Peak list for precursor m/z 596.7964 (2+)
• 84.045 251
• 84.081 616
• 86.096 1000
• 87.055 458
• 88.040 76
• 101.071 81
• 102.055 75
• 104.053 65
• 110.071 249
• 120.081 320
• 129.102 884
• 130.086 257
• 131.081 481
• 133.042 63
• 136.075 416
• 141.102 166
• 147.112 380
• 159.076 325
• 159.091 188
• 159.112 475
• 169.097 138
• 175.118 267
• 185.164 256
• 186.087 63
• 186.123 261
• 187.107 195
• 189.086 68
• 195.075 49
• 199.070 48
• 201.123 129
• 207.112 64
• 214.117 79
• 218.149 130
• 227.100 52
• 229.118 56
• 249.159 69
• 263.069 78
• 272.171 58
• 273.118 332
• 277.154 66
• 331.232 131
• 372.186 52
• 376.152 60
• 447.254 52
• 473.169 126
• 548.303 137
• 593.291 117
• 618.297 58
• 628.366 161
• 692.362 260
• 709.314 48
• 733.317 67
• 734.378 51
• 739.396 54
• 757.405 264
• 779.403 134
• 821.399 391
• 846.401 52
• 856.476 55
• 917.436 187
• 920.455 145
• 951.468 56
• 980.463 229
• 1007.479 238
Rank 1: SANVEVM(+15.99)DIAK 0.99
Modifications: oxidation on M7
Molecular formula: C49H85N13O19S
Theoretical neutral mass: 1191.5805 Da
Bond coverage: 8 of 10
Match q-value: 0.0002
Protein match: Glycine cleavage system P protein (MEDL_18607, A0A8S3R8L1)
Location: 858-868
Precursor neutral mass: 1191.578 Da
Fragment annotation:
• 84.045 251 <Imm-E-H2O>
• 84.081 616 <Imm-K-NH3>
• 86.096 1000 <Imm-L/I>
• 87.055 458 <Imm-N>
• 88.040 76 <Imm-D>
• 101.071 81 <?>
• 102.055 75 <Imm-E>
• 104.053 65 <Imm-M>
• 110.071 249 <?>
• 120.081 320 <?>
• 129.102 884 <y1-H2O>
• 130.086 257 <y1-NH3>
• 131.081 481 <a2>
• 133.042 63 <?>
• 136.075 416 <?>
• 141.102 166 <?>
• 147.112 380 <y1>
• 159.076 325 <b2>
• 159.091 188 <?>
• 159.112 475 <?>
• 169.097 138 <?>
• 175.118 267 <?>
• 185.164 256 <?>
• 186.087 63 <?>
• 186.123 261 <?>
• 187.107 195 <?>
• 189.086 68 <?>
• 195.075 49 <?>
• 199.070 48 <?>
• 201.123 129 <y2-NH3>
• 207.112 64 <?>
• 214.117 79 <?>
• 218.149 130 <y2>
• 227.100 52 <?>
• 229.118 56 <?>
• 249.159 69 <?>
• 263.069 78 <?>
• 272.171 58 <?>
• 273.118 332 <b3>
• 277.154 66 <?>
• 331.232 131 <y3>
• 372.186 52 <b4>
• 376.152 60 <int(EVM(+15.99))>
• 447.254 52 <?>
• 473.169 126 <?>
• 548.303 137 <?>
• 593.291 117 <y5>
• 618.297 58 <?>
• 628.366 161 <y6-CH4SO>
• 692.362 260 <y6>
• 709.314 48 <?>
• 733.317 67 <?>
• 734.378 51 <?>
• 739.396 54 <?>
• 757.405 264 <y7-CH4SO>
• 779.403 134 <?>
• 821.399 391 <y7>
• 846.401 52 <?>
• 856.476 55 <y8-CH4SO>
• 917.436 187 <?>
• 920.455 145 <?>
• 951.468 56 <?>
• 980.463 229 <?>
• 1007.479 238 <?>

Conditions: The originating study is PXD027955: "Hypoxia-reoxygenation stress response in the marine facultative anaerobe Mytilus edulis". Derived from Mytilus edulis. Experimental condition: material: digestive gland mitochondria; extract: phosphoprotein enrichment; treatment: normoxic control. Digestion: trypsin. Instrument = Q Exactive.